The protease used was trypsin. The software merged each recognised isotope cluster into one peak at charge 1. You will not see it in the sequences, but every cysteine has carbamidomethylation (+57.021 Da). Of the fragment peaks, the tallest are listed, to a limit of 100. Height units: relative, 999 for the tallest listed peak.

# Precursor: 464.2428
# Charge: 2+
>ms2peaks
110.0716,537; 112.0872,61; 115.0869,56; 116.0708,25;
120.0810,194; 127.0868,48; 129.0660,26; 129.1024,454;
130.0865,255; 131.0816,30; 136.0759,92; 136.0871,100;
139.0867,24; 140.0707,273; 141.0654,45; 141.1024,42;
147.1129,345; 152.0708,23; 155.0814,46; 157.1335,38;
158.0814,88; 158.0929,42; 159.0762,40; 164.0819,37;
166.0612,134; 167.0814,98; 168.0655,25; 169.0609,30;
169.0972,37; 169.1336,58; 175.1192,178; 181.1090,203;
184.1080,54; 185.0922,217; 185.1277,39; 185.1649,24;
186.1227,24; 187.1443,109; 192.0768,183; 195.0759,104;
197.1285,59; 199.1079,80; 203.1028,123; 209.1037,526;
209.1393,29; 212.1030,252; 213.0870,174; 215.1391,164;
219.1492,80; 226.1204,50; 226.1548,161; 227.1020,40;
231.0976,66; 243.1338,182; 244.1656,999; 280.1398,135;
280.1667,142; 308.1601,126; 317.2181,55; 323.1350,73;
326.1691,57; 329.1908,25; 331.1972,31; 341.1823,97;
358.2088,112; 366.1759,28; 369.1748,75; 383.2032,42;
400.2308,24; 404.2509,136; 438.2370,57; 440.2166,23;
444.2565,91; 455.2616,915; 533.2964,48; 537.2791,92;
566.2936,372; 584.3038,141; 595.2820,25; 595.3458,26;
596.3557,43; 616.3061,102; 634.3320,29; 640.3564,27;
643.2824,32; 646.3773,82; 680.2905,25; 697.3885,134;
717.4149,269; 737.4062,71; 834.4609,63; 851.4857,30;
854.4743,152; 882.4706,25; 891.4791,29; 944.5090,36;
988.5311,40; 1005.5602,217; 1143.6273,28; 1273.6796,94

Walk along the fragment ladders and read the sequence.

Converting the precursor at m/z 464.2428 (2+) to neutral mass gives 926.471 Da.

y ladder from the C-terminus, baseline water + proton = 19.018:
y1 147.1129: +128.0951 = K
y2 244.1656: +97.0527 = P
y3 358.2088: +114.0432 = N
y4 455.2616: +97.0528 = P
y5 584.3038: +129.0422 = E
y6 697.3885: +113.0847 = L/I
What is left from the last y ion to MH+: 230.09 = maybe E + T, or M + V; order not shown

Putting the steps together: {230.09}LEPNPK. This is not a full sequence. Each L may be isoleucine.

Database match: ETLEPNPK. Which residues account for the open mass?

230.09 = ET (calculated 230.090)
Its calculated mass is 926.471 Da, and the precursor gives 926.471.

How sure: 99%
Ions assigned: y1-H2O = 129.1024, y1-NH3 = 130.0865, y1 = 147.1129, a2 = 203.1028, b2-H2O = 213.0870, y2-H2O = 226.1548, b2 = 231.0976, y2 = 244.1656, b3-H2O = 326.1691, y3-NH3 = 341.1823, y3 = 358.2088, y4-NH3 = 438.2370, y4 = 455.2616, y5-H2O = 566.2936, y5 = 584.3038, y6 = 697.3885